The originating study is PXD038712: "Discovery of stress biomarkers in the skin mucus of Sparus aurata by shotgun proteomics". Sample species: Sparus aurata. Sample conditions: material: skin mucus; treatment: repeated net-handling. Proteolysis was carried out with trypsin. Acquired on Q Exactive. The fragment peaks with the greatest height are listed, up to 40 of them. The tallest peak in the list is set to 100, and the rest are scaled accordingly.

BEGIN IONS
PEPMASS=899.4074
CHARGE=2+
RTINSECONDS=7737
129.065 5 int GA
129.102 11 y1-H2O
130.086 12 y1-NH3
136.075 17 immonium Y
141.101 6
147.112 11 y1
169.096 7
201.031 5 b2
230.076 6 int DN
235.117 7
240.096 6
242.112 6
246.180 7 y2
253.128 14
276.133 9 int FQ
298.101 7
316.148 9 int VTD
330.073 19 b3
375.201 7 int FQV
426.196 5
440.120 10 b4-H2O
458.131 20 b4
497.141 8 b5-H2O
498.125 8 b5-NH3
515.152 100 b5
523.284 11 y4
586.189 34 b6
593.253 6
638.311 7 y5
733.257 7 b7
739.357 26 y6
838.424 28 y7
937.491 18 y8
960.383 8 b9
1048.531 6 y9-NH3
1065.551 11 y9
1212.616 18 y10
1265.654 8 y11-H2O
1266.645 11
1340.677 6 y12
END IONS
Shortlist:
  C(pyrocam)GEQGAFQVVTDNYVK (favoured, 75%)
Observed mass: 1796.800 Da